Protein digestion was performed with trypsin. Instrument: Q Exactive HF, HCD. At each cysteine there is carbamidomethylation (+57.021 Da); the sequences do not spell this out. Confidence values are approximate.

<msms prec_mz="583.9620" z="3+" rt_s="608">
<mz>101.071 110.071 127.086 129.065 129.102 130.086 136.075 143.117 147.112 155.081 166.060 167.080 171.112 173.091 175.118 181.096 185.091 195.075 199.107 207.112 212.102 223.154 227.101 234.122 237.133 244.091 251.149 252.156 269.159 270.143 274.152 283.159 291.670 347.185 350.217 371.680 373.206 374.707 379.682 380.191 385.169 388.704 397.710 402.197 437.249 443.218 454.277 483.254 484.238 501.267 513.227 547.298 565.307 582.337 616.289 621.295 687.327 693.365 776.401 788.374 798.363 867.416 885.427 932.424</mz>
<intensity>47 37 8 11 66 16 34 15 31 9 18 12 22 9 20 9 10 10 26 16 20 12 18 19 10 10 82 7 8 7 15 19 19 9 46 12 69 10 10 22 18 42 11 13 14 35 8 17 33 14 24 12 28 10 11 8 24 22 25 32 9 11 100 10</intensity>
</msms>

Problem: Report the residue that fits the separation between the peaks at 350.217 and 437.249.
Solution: Between the peaks lies a gap of 87.032, matching serine (S), for which the residue mass is 87.032.

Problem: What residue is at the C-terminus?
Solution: Lysine, K.

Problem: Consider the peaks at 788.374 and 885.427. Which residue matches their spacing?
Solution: The two peaks differ by 97.053; this matches proline (P), residue mass 97.053.

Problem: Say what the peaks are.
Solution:
y1: 147.112
y3: 373.206
y4: 501.267
y5: 616.289
y6: 687.327
y7: 788.374
y8: 885.427
y8(2+): 443.218
b2: 251.149
b3: 350.217
b4: 437.249
b5: 565.307
b5(2+): 283.159
b6: 693.365
b6(2+): 347.185
b7(2+): 397.710
y1-18: 129.102
y1-17: 130.086
y4-18: 483.254
y4-17: 484.238
y8-18: 867.416
b5-18: 547.298
b5-18(2+): 274.152
b7-18: 776.401
b7-18(2+): 388.704
a2: 223.154
internal TA-18: 155.081
internal PT-28: 171.112
internal TA: 173.091
internal PT-18: 181.096
internal PT: 199.107
internal PE: 227.101
internal HV: 237.133
internal DQ: 244.091
internal TAP: 270.143
internal PTAD: 385.169
internal PTADQ: 513.227
Imm-Q: 101.071
Imm-H: 110.071

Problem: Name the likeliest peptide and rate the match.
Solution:
1. LHVSQQTAPTADQPEK: 0.99

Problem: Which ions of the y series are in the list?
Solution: y1, y3, y4, y5, y6, y7 and y8.